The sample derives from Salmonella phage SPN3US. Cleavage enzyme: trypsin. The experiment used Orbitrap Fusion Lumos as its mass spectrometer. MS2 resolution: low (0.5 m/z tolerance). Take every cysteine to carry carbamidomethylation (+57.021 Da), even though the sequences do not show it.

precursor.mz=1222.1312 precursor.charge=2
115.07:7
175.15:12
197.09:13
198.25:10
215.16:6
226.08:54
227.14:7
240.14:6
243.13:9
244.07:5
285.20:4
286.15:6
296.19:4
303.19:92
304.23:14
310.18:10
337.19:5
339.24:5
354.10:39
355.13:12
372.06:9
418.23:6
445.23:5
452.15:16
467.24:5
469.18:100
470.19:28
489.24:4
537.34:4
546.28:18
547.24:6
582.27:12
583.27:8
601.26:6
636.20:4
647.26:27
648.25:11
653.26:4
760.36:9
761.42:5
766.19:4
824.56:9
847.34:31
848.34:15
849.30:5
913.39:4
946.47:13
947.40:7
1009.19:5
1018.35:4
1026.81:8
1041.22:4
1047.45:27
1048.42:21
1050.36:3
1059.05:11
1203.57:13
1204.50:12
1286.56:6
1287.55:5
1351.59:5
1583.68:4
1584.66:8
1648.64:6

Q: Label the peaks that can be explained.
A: 175.15 y1 +R, 303.19 y2 +Q, 418.23 y3 +D, 489.24 y4 +A, 546.28 y5 +G, 647.26 y6 +T, 760.36 y7 +I, 847.34 y8 +S, 946.47 y9 +V, 1047.45 y10 +T, 1203.57 y12 +GV, 824.56 y16^2+, 215.16 b2 +IT, 285.20 y2-H2O, 286.15 y2-NH3, 197.09 b2-H2O, 310.18 b3-H2O, 653.26 a6, 547.24 y5 13C, 648.25 y6 13C, 761.42 y7 13C, 848.34 y8 13C, 947.40 y9 13C, 1048.42 y10 13C, 1204.50 y12 13C

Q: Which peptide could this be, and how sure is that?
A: ITLPQQDPSLM[+15.9949]GVTVSITGADQR
Confidence: confident, 99%
Lower-ranked matches: none close

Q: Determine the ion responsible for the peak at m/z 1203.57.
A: You are looking at y12 at m/z 1203.57, which corresponds to the last 12 residues (GVTVSITGADQR), charge 1+.